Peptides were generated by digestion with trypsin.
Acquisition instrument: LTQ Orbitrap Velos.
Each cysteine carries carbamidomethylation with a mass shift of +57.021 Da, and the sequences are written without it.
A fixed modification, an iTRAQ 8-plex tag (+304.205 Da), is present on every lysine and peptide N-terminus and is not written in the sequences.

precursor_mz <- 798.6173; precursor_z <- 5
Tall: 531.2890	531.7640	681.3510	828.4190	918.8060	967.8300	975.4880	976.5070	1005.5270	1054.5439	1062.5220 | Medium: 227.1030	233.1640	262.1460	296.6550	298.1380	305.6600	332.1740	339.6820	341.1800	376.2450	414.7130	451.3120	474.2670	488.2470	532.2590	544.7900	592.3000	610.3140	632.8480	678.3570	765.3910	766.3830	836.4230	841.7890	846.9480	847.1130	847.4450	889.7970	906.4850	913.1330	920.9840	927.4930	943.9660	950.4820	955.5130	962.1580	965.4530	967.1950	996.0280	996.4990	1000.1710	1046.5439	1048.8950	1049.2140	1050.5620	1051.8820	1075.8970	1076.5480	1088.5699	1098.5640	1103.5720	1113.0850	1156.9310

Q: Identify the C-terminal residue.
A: The residue is arginine (R).

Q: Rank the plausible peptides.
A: AM[Oxidation]SAFFLFSQGNRVNVKEEFPEASFGEVAR
Est. probability: 0.99
Other candidates: none found

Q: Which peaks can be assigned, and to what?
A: 227.10 int PE, 298.14 int PEA, 339.68 y6++, 376.25 b1, 474.27 y4, 531.29 y5, 531.76 y10++, 592.30 b3-H2O, 610.31 b3, 678.36 y6, 681.35 b4, 765.39 y7, 828.42 b5, 836.42 y8, 847.11 y20+++, 847.45 y20+++ iso1, 889.80 y21+++, 918.81 y22+++, 927.49 b19+++, 950.48 y14++, 967.83 y23+++, 975.49 b6, 976.51 b20+++, 1005.53 y24+++, 1051.88 b22+++, 1054.54 y25+++, 1062.52 y10, 1088.57 b7, 1103.57 y26+++

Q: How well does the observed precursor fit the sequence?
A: The theoretical m/z is 798.6153, which gives an error of +2.5 ppm.

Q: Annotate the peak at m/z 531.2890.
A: m/z 531.2890 is identified as y5, representing the last 5 residues (GEVAR), charge 1+.